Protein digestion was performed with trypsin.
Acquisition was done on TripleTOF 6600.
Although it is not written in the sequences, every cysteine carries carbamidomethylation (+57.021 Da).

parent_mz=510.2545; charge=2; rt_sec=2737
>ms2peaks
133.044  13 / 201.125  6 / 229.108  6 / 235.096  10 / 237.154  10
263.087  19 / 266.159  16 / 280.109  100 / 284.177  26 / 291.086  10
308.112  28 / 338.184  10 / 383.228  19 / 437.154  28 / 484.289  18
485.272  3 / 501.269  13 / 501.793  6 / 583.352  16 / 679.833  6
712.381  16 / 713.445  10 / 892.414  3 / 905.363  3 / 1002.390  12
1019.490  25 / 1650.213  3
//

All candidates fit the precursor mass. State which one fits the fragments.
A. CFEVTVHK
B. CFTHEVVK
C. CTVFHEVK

A; CFEVTVHK.

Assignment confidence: 99%
Assignments: y2 = 284.177, y3 = 383.228, y4 = 484.289, y5 = 583.352, y6 = 712.381, b2 = 308.112, b3 = 437.154, y2-H2O = 266.159, a1 = 133.044, a2 = 280.109, precursor = 1019.490, VT internal = 201.125, TVH internal = 338.184